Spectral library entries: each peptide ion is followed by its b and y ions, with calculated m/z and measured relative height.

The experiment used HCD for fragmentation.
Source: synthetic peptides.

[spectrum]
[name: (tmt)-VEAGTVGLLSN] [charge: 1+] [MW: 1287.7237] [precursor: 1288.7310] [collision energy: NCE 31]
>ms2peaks
220.093|0.02 = y2
329.239|0.18 = b1
333.177|0.01 = y3
458.281|0.36 = b2
503.282|0.01 = y5
529.318|0.28 = b3
586.340|0.22 = b4
602.351|0.02 = y6
687.387|0.72 = b5
786.456|0.68 = b6
843.477|0.86 = b7
956.561|1.00 = b8
960.500|0.01 = y10
1069.646|0.67 = b9
1156.677|0.31 = b10

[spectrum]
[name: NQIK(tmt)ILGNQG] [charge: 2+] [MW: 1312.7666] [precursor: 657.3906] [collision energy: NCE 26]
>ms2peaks
204.098|0.23 = y2
243.109|0.37 = b2
375.162|0.17 = y4
413.771|0.11 = b5++
470.313|0.10 = b6++
488.246|0.20 = y5
619.875|0.85 = b9++
713.451|0.49 = b4
826.535|0.57 = b5
939.619|1.00 = b6
958.588|0.44 = y7
996.640|0.38 = b7
1071.672|0.28 = y8
1110.683|0.21 = b8

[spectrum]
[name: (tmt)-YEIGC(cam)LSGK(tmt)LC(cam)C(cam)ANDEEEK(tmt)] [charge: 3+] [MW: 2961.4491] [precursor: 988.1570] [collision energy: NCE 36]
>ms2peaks
376.276|0.71 = y1
393.234|0.42 = b1
505.318|0.41 = y2
522.276|1.00 = b2
634.361|0.30 = y3
635.360|0.46 = b3
692.382|0.20 = b4
733.908|0.47 = b9++
763.404|0.67 = y4
790.450|0.22 = b10++
852.412|0.33 = b5
870.465|0.17 = b11++
878.430|0.23 = y5
927.461|0.08 = y11++
950.480|0.21 = b12++
955.971|0.30 = y12++
965.496|0.21 = b6
985.999|0.13 = b13++
992.473|0.27 = y6
999.487|0.25 = y13++
1043.020|0.18 = b14++
1052.528|0.21 = b7
1056.029|0.12 = y14++
1063.510|0.26 = y7
1100.534|0.59 = b15++
1109.550|0.08 = b8
1136.045|0.13 = y15++
1164.555|0.47 = y16++
1165.055|0.55 = b16++
1221.097|0.30 = y17++
1223.541|0.22 = y8
1229.576|0.19 = b17++
1285.619|0.26 = y18++
1294.098|0.17 = b18++
1383.572|0.30 = y9
1466.808|0.06 = b9
1496.656|0.16 = y10
1579.892|0.04 = b10
1910.935|0.03 = y12

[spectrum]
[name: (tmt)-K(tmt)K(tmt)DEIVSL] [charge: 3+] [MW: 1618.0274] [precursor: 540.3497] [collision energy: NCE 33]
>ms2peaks
132.102|0.32 = y1
219.134|0.96 = y2
294.218|0.07 = b1++
318.202|0.07 = y3
472.847|0.04 = b2++
530.360|0.39 = b3++
594.881|0.57 = b4++
651.423|0.93 = b5++
700.958|1.00 = b6++
744.474|0.29 = b7++